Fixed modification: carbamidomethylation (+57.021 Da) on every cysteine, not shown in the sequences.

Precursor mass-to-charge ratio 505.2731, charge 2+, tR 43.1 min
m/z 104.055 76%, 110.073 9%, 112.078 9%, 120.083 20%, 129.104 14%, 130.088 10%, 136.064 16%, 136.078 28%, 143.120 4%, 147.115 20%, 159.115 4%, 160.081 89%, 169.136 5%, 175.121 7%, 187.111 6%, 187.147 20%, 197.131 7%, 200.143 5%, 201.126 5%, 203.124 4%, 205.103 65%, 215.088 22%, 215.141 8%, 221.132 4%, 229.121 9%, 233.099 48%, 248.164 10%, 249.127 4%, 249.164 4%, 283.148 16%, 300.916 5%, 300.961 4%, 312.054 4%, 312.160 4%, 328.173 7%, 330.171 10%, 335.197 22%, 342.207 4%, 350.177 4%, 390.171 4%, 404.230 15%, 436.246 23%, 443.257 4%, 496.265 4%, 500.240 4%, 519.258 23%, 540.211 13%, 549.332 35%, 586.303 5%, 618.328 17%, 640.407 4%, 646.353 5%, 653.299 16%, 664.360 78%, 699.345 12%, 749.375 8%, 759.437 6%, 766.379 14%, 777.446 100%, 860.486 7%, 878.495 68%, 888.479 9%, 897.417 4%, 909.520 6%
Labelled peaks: 147.115 is y1 +K; 248.164 is y2 +T; 335.197 is y3 +S; 436.246 is y4 +T; 549.332 is y5 +L; 664.360 is y6 +D; 777.446 is y7 +I; 878.495 is y8 +T; 233.099 is b2 +MT; 129.104 is y1-H2O; 130.088 is y1-NH3; 646.353 is y6-H2O; 759.437 is y7-H2O; 860.486 is y8-H2O; 215.088 is b2-H2O; 328.173 is b3-H2O; 205.103 is a2; 496.265 is precursor-H2O²⁺; 187.147 is TI-CO internal; 197.131 is TI-H2O internal; 201.126 is ID-CO internal; 215.141 is TI internal; 229.121 is ID internal; 312.160 is TID-H2O internal; 330.171 is TID internal; 342.207 is IDL internal; 443.257 is TIDL internal; 104.055 is imm. M
Rank 1: MTIDLTSTK (confidence 99%)
Mass error: +15.3 ppm | Share of listed intensity explained: 63% | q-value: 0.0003 | Protein: NUDIX hydrolase (CKN69_05905, A0A7Z8G542) | Residues: 167-175 | Taxon: Carnobacterium divergens | Neutral mass: 1008.532 Da | Stretches of unproven order: none
Another precursor seems to contribute: SEHADILMVDTAGR (3+), giving 175.121 is y1; 404.230 is y4; 519.258 is y5; 540.211 is b5; 618.328 is y6; 653.299 is b6; 749.375 is y7; 766.379 is b7

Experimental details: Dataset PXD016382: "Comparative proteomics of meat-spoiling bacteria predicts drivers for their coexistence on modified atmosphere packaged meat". The sample: material: bacterial cells; medium: meat simulation medium; time: exponential growth phase. Proteins were cut into peptides with trypsin. Note that the data were acquired on Q Exactive HF-X with HCD fragmentation.